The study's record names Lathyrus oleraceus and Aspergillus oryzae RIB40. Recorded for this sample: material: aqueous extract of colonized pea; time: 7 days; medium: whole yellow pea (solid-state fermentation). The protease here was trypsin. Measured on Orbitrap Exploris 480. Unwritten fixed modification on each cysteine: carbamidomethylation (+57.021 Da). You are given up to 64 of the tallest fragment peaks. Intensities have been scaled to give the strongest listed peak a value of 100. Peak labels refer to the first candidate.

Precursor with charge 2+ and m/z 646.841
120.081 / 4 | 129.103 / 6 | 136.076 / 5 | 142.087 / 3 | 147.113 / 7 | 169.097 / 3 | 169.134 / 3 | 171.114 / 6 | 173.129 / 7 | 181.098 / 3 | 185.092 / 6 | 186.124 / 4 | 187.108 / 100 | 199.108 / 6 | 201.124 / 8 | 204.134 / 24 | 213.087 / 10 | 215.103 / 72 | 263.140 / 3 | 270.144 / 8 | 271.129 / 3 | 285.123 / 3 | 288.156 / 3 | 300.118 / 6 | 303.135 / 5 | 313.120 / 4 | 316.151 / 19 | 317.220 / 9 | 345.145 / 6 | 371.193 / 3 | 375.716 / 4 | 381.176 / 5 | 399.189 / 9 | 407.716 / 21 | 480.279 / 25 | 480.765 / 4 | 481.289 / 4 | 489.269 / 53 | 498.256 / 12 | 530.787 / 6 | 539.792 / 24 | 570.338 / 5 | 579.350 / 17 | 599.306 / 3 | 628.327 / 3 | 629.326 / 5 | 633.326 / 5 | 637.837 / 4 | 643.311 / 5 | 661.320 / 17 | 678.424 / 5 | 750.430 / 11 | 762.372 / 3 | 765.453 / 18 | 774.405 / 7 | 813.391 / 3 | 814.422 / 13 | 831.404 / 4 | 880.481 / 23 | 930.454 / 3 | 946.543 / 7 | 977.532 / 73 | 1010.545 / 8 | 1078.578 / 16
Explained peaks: y1 147.113, y2 204.134, y3 317.220, y4 480.279, y5 579.350, y6 678.424, y7 765.453, y8 880.481, y9 977.532, y9++ 489.269, y10 1078.578, y10++ 539.792, b2 215.103, b3 316.151, y1-H2O 129.103, y2-H2O 186.124, y10-H2O++ 530.787, a2 187.108, a3 288.156, precursor-H2O++ 637.837, IG internal 171.114, VT-CO internal 173.129, TP-H2O internal 181.098, PD-CO internal 185.092, TP internal 199.108, VT internal 201.124, PD internal 213.087, VY internal 263.140, PDS internal 300.118, PDSV internal 399.189, PDSVV internal 498.256, PDSVVY internal 661.320, imm(Y) 136.076
Rank 1: DVTPDSVVYIGK, 99%
Modifications: none; Intensity explained: 78%; From protein: Fumarate reductase (AO090003000831, Q2UKF3); Position in protein: 426-437; Taxon: Aspergillus oryzae